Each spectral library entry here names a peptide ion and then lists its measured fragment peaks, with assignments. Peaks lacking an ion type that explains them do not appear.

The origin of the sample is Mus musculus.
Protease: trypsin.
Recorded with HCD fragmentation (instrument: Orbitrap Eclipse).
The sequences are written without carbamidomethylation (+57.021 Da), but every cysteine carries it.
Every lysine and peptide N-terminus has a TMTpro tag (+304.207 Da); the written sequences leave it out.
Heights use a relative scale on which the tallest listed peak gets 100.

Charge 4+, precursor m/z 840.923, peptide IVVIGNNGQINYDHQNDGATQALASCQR
110.071 6 Imm-H
172.072 3 int GN
175.119 7 y1
230.114 6 int TQ
286.151 5 y2-NH3
301.151 4 int ATQ
303.178 3 y2
305.215 5 whole tag
343.136 4 int GNNG
390.304 10 a1
418.299 30 b1
446.181 5 y3-NH3
463.209 10 y3
495.195 3 int DHQN
517.367 63 b2
550.240 38 y4
588.440 6 a3
616.436 100 b3
621.278 69 y5
729.520 44 b4
734.362 52 y6
786.541 17 b5
805.399 53 y7
900.584 11 b6
916.431 8 y8-NH3
933.457 19 y8
985.524 4 b15++
1014.628 5 b7
1016.433 4 y18-NH3++
1033.544 4 b16-H2O++
1034.505 13 y9
1071.647 6 b8
1081.489 4 y19++
1100.060 6 b17++
1128.573 4 b18++
1162.563 13 y11
1164.090 5 b19++
1199.705 5 b9
1277.593 5 y12
1391.633 7 y13
1502.667 4 y14-NH3
1519.689 5 y14
Confidence: 0.99

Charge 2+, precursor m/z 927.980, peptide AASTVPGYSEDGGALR
158.092 3 y1-NH3
175.119 16 y1
271.177 6 y2-NH3
305.214 7 whole tag
348.257 7 a1
376.252 30 b1
447.289 18 b2
456.256 3 y5-NH3
473.283 100 y5
534.321 14 b3
571.285 3 y6-NH3
588.310 13 y6
607.374 5 a4
617.358 15 b4-H2O
635.369 32 b4
649.247 7 int PGYSED
706.442 9 a5
716.427 15 b5-H2O
734.438 40 b5
804.384 5 y8
888.509 3 b7
918.973 5 p-H2O++
967.447 3 y9
1024.469 6 y10
1104.495 9 y11-NH3
1121.522 89 y11
1220.591 11 y12
1321.639 10 y13
1382.680 5 b11
1408.671 19 y14
1479.708 24 y15
Confidence: 0.99